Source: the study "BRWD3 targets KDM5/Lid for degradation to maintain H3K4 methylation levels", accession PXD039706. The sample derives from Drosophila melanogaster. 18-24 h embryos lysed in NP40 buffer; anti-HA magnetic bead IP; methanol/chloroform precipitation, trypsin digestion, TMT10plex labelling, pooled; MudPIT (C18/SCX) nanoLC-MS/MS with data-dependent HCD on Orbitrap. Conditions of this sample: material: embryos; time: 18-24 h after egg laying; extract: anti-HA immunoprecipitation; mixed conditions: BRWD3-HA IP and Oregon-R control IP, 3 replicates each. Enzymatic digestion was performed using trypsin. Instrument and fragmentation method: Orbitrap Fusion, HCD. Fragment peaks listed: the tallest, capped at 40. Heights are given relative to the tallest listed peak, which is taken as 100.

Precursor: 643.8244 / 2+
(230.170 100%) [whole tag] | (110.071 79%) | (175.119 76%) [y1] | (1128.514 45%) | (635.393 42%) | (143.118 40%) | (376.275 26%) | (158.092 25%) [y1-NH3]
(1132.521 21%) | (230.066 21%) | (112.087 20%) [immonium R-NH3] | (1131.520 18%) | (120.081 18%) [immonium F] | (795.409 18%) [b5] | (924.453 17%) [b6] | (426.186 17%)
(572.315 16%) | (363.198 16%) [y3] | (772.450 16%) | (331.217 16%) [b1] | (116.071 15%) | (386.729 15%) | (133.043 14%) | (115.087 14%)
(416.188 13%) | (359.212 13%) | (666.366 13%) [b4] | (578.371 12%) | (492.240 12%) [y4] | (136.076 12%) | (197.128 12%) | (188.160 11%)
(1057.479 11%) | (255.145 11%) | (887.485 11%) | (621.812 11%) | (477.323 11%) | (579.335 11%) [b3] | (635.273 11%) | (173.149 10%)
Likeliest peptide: (tmt)-TTFSEETSR 0.99
Modified residues: a TMT 6/10/11-plex tag on the N-terminus | Intensity explained: 38% | Backbone bonds with an ion: 6 of 8 | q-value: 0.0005 | Protein match: Uncharacterized protein CG45076 (CG45076, C0HK92) | Species: Drosophila melanogaster | Termini: one end was not made by the enzyme | Order not shown by the fragments: T2-F3, T7-S8